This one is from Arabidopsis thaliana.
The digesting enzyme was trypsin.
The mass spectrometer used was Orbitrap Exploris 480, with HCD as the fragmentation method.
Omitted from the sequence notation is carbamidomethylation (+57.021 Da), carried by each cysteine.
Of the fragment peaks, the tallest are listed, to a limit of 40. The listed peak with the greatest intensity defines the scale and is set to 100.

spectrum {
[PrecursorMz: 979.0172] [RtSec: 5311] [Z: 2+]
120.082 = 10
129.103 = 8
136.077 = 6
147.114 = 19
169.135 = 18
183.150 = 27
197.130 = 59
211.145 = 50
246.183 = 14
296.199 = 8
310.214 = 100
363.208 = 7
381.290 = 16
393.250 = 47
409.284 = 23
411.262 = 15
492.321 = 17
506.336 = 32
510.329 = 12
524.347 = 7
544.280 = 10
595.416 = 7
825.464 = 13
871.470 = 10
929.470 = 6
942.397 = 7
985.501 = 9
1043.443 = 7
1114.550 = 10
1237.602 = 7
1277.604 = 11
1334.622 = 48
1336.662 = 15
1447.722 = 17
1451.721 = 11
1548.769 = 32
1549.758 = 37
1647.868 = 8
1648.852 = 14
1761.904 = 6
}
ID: VPLVTLGYENSYDIFVK
Conf.: 99%
Competing matches: none found
Monoisotopic mass: 1956.0244 Da
Precursor mass error: -2.3 ppm
Matched intensity: 84%
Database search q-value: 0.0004
Measured neutral mass: 1956.020 Da
Stretches of unproven order: S11-Y12
Marked peaks:
  120.082 immonium F
  129.103 y1-H2O
  136.077 immonium Y
  147.114 y1
  169.135 a2
  183.150 int PL-CO
  197.130 b2
  211.145 int PL
  246.183 y2
  310.214 b3
  381.290 a4
  393.250 y3
  409.284 b4
  411.262 int PLVT
  492.321 b5-H2O
  506.336 y4
  510.329 b5
  524.347 int PLVTL
  871.470 y7
  929.470 y16++
  985.501 y8
  1114.550 y9
  1277.604 y10
  1334.622 y11
  1336.662 b12
  1447.722 y12
  1451.721 b13
  1548.769 y13
  1647.868 y14